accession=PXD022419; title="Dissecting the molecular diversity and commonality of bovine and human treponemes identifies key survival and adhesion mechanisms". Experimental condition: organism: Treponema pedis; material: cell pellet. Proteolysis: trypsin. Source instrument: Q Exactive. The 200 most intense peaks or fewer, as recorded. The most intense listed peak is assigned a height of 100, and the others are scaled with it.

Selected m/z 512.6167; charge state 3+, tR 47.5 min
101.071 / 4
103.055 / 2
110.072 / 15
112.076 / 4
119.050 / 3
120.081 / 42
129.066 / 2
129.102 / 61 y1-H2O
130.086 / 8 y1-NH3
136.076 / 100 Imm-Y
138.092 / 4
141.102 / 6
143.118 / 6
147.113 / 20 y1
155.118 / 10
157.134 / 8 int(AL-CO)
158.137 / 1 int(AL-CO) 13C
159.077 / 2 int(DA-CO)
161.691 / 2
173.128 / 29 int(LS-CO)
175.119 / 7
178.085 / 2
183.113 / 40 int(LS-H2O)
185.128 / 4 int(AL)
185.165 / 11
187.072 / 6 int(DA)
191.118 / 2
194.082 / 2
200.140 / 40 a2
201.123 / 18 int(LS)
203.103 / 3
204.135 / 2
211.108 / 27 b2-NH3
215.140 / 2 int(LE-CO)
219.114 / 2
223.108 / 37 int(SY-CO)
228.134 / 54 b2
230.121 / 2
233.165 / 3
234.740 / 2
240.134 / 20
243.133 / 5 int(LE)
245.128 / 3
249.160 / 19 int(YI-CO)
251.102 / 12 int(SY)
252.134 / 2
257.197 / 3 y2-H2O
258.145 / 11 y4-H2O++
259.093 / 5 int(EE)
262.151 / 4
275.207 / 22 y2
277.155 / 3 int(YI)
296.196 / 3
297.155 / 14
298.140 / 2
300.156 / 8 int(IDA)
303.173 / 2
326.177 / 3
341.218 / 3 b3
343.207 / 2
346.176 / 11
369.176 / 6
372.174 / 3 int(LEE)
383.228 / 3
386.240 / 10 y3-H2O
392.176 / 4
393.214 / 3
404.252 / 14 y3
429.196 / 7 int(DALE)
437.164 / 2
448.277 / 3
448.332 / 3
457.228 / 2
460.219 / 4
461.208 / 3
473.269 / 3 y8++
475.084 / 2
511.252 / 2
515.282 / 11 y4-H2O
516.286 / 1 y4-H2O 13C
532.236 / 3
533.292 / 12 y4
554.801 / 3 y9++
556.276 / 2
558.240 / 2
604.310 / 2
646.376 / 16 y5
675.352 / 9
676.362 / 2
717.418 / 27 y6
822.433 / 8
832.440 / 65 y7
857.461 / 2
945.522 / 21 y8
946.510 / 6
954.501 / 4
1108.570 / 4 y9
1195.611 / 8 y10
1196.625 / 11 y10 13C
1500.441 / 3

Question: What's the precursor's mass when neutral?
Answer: It is 1534.828 Da, since (m/z − 1.00728) × 3 gives that value.

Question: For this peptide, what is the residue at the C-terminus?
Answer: K, that is, lysine.

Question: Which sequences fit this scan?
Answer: LNLSYIDALEEKK
Probability: 99%
Other possibilities: none close

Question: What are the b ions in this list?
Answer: b2 and b3.

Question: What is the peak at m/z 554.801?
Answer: m/z: 554.801 | Ion: y9++ | Description: the last 9 residues (YIDALEEKK), charge 2+